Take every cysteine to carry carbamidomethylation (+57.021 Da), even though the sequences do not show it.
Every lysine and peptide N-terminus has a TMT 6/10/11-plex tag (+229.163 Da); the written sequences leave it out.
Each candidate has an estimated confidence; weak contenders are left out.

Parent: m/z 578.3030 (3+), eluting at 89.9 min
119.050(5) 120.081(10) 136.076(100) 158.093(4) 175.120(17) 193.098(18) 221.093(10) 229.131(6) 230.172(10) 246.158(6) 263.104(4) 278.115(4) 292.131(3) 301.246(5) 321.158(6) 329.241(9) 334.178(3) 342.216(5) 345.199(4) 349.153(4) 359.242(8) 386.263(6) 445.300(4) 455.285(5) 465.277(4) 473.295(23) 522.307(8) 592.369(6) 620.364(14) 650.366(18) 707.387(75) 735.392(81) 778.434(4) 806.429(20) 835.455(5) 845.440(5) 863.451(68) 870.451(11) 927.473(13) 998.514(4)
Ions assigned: 175.120 is y1, 246.158 is y2, 359.242 is y3, 522.307 is y4, 650.366 is y6, 707.387 is y7, 870.451 is y8, 927.473 is y9, 998.514 is y10, 329.241 is b1, 386.263 is b2, 473.295 is b3, 620.364 is b4, 735.392 is b5, 806.429 is b6, 863.451 is b7, 158.093 is y1-NH3, 229.131 is y2-NH3, 342.216 is y3-NH3, 455.285 is b3-H2O, 845.440 is b7-H2O, 301.246 is a1, 445.300 is a3, 592.369 is a4, 778.434 is a6, 835.455 is a7, 193.098 is int. GY-CO, 221.093 is int. GY, 263.104 is int. FD, 278.115 is int. GYG, 292.131 is int. GSF, 334.178 is int. GYL, 349.153 is int. AGYG, 120.081 is Imm-F, 136.076 is Imm-Y, 230.172 is whole tag
Possible identities:
1. VGSFDAGYGAGYLAR (confidence 99%)
Modified residues: only the fixed ones
Formula: C76[13C]4H118N19[15N]O23
Calculated mass: 1731.8783 Da
Precursor error: +5.1 ppm
Explained intensity: 97%

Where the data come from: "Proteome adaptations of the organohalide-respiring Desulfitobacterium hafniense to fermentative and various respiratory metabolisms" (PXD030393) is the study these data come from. The sample was taken from Desulfitobacterium hafniense DCB-2. The proteins underwent trypsin digestion. The instrument was Orbitrap Fusion Lumos, and the fragmentation method was HCD.